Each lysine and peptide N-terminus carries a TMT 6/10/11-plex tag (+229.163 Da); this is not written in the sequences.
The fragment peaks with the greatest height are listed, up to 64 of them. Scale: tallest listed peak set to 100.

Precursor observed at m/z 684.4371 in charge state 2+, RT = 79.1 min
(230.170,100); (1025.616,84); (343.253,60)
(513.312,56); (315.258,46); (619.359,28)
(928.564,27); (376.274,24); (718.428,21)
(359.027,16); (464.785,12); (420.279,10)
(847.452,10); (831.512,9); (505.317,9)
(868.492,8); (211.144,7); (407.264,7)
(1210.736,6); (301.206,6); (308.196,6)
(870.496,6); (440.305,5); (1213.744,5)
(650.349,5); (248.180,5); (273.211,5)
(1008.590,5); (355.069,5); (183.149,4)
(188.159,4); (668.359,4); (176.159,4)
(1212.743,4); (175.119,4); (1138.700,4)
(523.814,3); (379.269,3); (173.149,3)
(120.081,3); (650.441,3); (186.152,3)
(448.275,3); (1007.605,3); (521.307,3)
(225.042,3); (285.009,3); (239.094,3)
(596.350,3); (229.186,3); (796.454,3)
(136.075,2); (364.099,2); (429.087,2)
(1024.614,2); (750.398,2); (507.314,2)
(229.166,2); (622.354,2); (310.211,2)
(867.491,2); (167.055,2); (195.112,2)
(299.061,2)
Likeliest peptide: LPPLVNEK (confidence 99%)
Modified residues: only the fixed ones | Calculated mass: 1366.8590 Da | Error: +0.5 ppm | Matched intensity: 76% | Bonds covered: 7 of 7 | Protein: Neither inactivation nor afterpotential protein C (ninaC, P10676) | Observed mass: 1366.860 Da | Order not shown by the fragments: none
Matched peaks: {"int PL-28": 183.15, "int PP": 195.11, "int PL": 211.14, "cleaved tag": 230.17, "int PPL": 308.20, "int PLV": 310.21, "a1": 315.26, "b1": 343.25, "y1": 376.27, "int PPLV": 407.26, "b2": 440.31, "y6^2+": 464.79, "y2": 505.32, "y7^2+": 513.31, "int PPLVN": 521.31, "y3": 619.36, "int PPLVNE": 650.35, "b4": 650.44, "y4": 718.43, "y5": 831.51, "y6": 928.56, "y7-18": 1007.61, "y7-17": 1008.59, "y7": 1025.62}

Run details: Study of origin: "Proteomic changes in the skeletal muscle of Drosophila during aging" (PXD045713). The specimen is from Drosophila melanogaster. Conditions of this sample: run type: fraction series; strain: w1118; material: thorax (skeletal muscle), male; mixed conditions: age 1 week and 8 weeks; fraction: 5. Enzyme: trypsin. Instrument and fragmentation method: Orbitrap Fusion, HCD.